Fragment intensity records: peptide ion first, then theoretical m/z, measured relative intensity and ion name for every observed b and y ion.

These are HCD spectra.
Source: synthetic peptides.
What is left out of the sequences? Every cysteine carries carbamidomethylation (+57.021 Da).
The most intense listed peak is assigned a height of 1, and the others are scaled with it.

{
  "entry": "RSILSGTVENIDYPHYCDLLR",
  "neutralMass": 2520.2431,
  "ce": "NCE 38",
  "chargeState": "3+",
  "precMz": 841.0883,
  "peak_list": [[175.119, 0.90, "y1"], [401.287, 0.45, "y3"], [488.737, 0.30, "y7(2+)"], [676.345, 0.45, "y5"], [715.410, 0.51, "b7"], [814.478, 0.50, "b8"], [839.408, 1.00, "y6"], [943.521, 0.54, "b9"], [976.467, 0.61, "y7"], [1057.564, 0.41, "b10"], [1073.520, 0.97, "y8"], [1236.583, 0.33, "y9"], [1285.675, 1.00, "b12"]]
}

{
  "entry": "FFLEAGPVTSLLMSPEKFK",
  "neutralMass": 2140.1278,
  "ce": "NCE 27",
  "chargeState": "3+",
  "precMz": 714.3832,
  "peak_list": [[147.113, 0.29, "y1"], [295.144, 0.94, "b2"], [408.228, 0.20, "b3"], [735.404, 0.16, "y6"], [738.910, 0.36, "y13(2+)"], [767.421, 0.56, "y14(2+)"], [802.939, 0.83, "y15(2+)"], [866.444, 0.24, "y7"], [867.461, 0.79, "y16(2+)"], [924.003, 1.00, "y17(2+)"], [998.018, 0.25, "b18(2+)"], [1179.644, 0.17, "y10"]]
}

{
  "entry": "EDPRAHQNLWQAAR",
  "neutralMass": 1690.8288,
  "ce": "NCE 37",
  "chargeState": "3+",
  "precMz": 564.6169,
  "peak_list": [[175.119, 0.32, "y1"], [245.077, 0.04, "b2"], [246.156, 0.09, "y2"], [316.169, 0.01, "y5(2+)"], [317.193, 0.29, "y3"], [353.667, 0.07, "b6(2+)"], [417.696, 0.11, "b7(2+)"], [445.252, 0.74, "y4"], [474.718, 0.19, "b8(2+)"], [493.762, 0.05, "y8(2+)"], [498.231, 0.03, "b4"], [531.260, 0.04, "b9(2+)"], [569.268, 0.03, "b5"], [597.810, 0.01, "y10(2+)"], [624.299, 0.01, "b10(2+)"], [631.331, 1.00, "y5"], [675.861, 0.02, "y11(2+)"], [688.329, 0.09, "b11(2+)"], [706.327, 0.15, "b6"], [724.387, 0.25, "y12(2+)"], [744.415, 0.30, "y6"], [834.385, 0.02, "b7"], [858.458, 0.29, "y7"], [948.428, 0.02, "b8"], [986.517, 0.07, "y8"], [1061.512, 0.02, "b9"], [1123.576, 0.01, "y9"]]
}

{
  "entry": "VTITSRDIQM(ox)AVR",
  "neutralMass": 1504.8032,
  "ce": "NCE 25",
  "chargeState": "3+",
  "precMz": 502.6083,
  "peak_list": [[175.119, 0.01, "y1"], [201.123, 0.16, "b2"], [274.187, 0.01, "y2"], [314.207, 0.01, "b3"], [345.224, 0.01, "y3"], [387.211, 0.01, "b7(2+)"], [415.255, 0.01, "b4"], [443.753, 0.01, "b8(2+)"], [492.260, 0.02, "y4"], [502.287, 0.03, "b5"], [502.769, 0.02, "y8(2+)"], [507.783, 0.01, "b9(2+)"], [546.285, 0.11, "y9(2+)"], [596.809, 0.53, "y10(2+)"], [620.318, 0.01, "y5"], [653.351, 1.00, "y11(2+)"], [703.875, 0.49, "y12(2+)"], [733.403, 0.01, "y6"], [773.415, 0.01, "b7"], [848.429, 0.01, "y7"], [886.499, 0.01, "b8"]]
}

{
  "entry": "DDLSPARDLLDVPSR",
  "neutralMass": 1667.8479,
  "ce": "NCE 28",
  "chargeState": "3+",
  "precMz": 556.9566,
  "peak_list": [[175.119, 0.02, "y1"], [180.106, 0.02, "y3(2+)"], [229.640, 0.01, "y4(2+)"], [231.061, 0.16, "b2"], [262.151, 0.01, "y2"], [287.153, 0.01, "y5(2+)"], [343.695, 0.01, "y6(2+)"], [344.145, 0.15, "b3"], [359.204, 0.19, "y3"], [378.188, 0.01, "b7(2+)"], [400.237, 0.01, "y7(2+)"], [431.177, 0.12, "b4"], [435.701, 0.01, "b8(2+)"], [458.272, 0.22, "y4"], [492.243, 0.02, "b9(2+)"], [535.801, 0.01, "y9(2+)"], [548.785, 0.01, "b10(2+)"], [571.320, 0.02, "y10(2+)"], [573.299, 0.22, "y5"], [606.299, 0.01, "b11(2+)"], [619.846, 1.00, "y11(2+)"], [655.833, 0.01, "b12(2+)"], [663.362, 0.79, "y12(2+)"], [686.383, 0.06, "y6"], [719.904, 0.25, "y13(2+)"], [755.368, 0.01, "b7"], [777.418, 0.01, "y14(2+)"], [799.467, 0.01, "y7"], [870.395, 0.03, "b8"], [914.494, 0.01, "y8"], [983.479, 0.05, "b9"], [1096.563, 0.01, "b10"], [1211.590, 0.02, "b11"], [1310.659, 0.01, "b12"]]
}

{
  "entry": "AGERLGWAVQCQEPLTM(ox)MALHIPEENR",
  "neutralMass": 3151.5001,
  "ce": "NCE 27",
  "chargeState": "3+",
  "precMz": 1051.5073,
  "peak_list": [[447.725, 0.11, "y7(2+)"], [644.300, 1.00, "y5"], [678.824, 0.11, "y11(2+)"], [678.828, 0.11, "b12(2+)"], [743.349, 0.11, "b13(2+)"], [757.384, 0.24, "y6"], [770.394, 0.14, "b7"], [834.416, 0.22, "y14(2+)"], [894.443, 0.32, "y7"], [940.500, 0.18, "b9"], [1007.527, 0.23, "y8"], [1042.982, 0.44, "y17(2+)"], [1068.558, 0.14, "b10"], [1078.564, 0.15, "y9"], [1107.011, 0.11, "y18(2+)"], [1198.569, 0.44, "b21(2+)"], [1209.604, 0.16, "y10"], [1255.111, 0.44, "b22(2+)"], [1356.640, 0.12, "y11"], [1356.648, 0.12, "b12"], [1432.680, 0.10, "b25(2+)"], [1485.690, 0.17, "b13"]]
}

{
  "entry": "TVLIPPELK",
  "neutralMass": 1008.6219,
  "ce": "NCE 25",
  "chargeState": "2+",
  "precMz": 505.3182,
  "peak_list": [[147.113, 0.02, "y1"], [201.123, 0.45, "b2"], [260.197, 0.01, "y2"], [292.176, 0.07, "y5(2+)"], [314.207, 0.41, "b3"], [405.260, 0.01, "y7(2+)"], [427.292, 0.09, "b4"], [454.794, 0.01, "y8(2+)"], [486.292, 0.02, "y4"], [583.345, 1.00, "y5"], [696.429, 0.23, "y6"], [809.513, 0.65, "y7"]]
}